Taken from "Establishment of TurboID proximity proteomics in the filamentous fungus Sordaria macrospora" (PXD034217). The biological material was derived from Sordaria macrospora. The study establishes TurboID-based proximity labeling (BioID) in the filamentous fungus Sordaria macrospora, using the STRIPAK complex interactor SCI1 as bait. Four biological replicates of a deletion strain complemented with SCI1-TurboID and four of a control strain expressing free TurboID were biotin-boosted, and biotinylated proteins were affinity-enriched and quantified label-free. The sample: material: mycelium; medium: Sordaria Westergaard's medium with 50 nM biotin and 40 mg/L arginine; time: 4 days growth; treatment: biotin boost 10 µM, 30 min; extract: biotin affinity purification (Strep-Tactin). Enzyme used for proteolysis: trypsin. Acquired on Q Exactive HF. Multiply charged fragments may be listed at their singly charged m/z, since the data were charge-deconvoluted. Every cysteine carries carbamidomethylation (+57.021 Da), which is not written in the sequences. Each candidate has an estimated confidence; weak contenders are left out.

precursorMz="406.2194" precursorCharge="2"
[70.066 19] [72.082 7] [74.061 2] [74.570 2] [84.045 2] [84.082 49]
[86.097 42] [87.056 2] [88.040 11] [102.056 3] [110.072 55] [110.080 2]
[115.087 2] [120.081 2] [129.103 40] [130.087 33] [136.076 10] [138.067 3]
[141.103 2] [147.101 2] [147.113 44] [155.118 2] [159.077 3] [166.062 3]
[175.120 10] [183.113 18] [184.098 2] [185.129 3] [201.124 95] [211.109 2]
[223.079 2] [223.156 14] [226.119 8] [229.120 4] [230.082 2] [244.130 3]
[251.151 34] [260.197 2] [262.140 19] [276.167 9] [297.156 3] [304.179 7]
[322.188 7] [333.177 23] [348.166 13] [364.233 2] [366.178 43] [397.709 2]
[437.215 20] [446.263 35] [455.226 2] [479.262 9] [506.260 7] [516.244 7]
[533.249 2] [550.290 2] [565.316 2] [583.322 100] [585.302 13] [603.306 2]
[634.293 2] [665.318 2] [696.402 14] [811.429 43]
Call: DLHLADK
Confidence: high, 99%
Modified residues: none; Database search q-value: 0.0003
Assigned peaks:
imm(K-NH3) 84.082
imm(L/I) 86.097
a1 88.040
imm(H) 110.072
y1-H2O 129.103
y1-NH3 130.087
y1 147.113
internal-LA 185.129
a2 201.124
b2-H2O 211.109
internal-LH-CO 223.156
b2 229.120
y2-H2O 244.130
internal-LH 251.151
y2 262.140
internal-HLA 322.188
y3 333.177
b3-H2O 348.166
internal-LHL 364.233
b3 366.178
precursor-NH3²⁺ 397.709
internal-HLAD 437.215
y4 446.263
b4 479.262
y5-H2O 565.316
y5 583.322
b6 665.318
y6 696.402
precursor 811.429